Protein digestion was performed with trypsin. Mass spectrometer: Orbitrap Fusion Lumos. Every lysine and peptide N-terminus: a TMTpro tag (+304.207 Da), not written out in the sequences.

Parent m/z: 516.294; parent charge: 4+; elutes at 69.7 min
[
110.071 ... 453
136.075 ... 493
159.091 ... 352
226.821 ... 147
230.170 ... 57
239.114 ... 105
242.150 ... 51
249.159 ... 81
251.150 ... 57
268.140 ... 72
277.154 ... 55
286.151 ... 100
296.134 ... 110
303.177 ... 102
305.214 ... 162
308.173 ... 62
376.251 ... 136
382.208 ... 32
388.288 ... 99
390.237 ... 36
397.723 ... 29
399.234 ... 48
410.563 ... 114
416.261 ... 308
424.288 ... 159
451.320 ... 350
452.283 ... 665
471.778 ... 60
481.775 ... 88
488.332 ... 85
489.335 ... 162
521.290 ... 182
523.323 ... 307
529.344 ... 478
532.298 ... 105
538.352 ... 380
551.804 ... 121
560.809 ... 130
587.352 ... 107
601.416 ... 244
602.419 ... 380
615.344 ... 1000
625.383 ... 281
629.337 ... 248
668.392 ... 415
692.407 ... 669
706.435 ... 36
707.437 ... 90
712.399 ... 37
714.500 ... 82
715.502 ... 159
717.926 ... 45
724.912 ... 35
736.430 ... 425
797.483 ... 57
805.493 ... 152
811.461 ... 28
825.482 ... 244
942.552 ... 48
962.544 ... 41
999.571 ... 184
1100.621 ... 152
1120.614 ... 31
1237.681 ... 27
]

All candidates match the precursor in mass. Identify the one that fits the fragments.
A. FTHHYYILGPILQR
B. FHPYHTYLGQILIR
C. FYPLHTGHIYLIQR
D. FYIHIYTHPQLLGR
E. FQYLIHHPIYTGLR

Candidate C: FYPLHTGHIYLIQR.

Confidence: 0.99
Fragment annotation:
mz,ion
615.344,b2
692.407,y5
452.283,b1
136.075,Imm-Y
529.344,y4
110.071,Imm-H
416.261,y3
629.337,b8^2
825.482,b4
999.571,y8
305.214,whole tag
424.288,a1
1100.621,y9
805.493,y6
560.809,b7^2
551.804,b7-H2O^2
296.134,internal HTG
587.352,a2
532.298,b6^2
239.114,internal HT
303.177,y2
286.151,y2-NH3
481.775,b5^2
249.159,internal IY-CO
308.173,internal GHI
471.778,y7^2
251.150,internal LH
797.483,a4
277.154,internal IY
242.150,internal IQ
399.234,y3-NH3
942.552,y7
962.544,b5
712.399,b3
390.237,internal IYL
1120.614,b7
1237.681,y10